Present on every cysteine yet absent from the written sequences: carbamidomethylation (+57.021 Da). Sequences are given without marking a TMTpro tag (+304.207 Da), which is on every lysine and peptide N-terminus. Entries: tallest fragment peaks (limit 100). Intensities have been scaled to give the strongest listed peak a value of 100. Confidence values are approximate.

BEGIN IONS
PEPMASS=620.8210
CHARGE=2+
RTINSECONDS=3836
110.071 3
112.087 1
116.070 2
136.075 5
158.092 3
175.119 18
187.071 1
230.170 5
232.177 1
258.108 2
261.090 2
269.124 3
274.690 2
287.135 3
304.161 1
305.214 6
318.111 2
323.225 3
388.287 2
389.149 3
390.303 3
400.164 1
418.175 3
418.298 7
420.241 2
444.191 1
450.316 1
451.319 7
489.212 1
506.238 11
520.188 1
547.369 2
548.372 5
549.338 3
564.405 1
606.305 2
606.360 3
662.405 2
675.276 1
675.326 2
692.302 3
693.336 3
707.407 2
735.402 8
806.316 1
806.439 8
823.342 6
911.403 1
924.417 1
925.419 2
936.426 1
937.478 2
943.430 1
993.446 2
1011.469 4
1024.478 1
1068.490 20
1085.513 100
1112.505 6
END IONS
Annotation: 175.119 is y1; 506.238 is y4; 735.402 is b4; 806.439 is b5; 418.298 is b1; 305.214 is cleaved tag; 823.342 is y7; 390.303 is a1; 389.149 is int(MGEA); 549.338 is b2; 287.135 is y2-NH3; 158.092 is y1-NH3; 606.360 is b3; 418.175 is y3-NH3; 692.302 is y6; 258.108 is int(GEA); 318.111 is int(MGE); 707.407 is a4; 937.478 is b6; 806.316 is y7-NH3; 304.161 is y2; 675.276 is y6-NH3; 489.212 is y4-NH3; 112.087 is R-NH3 immonium
Peptide call: IMGEAMER
Match probability: 99%
Elemental formula: C45[13C]7H90N12[15N]2O16S2
Explained intensity: 34%
From protein: Threonine--tRNA ligase 1, cytoplasmic (Tars1, Q9D0R2)
Location: 159-166
Taxon: Mus musculus
Neutral mass: 1239.627 Da
Specificity: one end was not made by the enzyme
Order not shown by the fragments: none

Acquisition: Sample from Mus musculus. The sample: material: chondrocytes; extract: total protein (unenriched); fraction: 12. Enzymatic digestion was performed using trypsin. Instrument used: Orbitrap Fusion Lumos.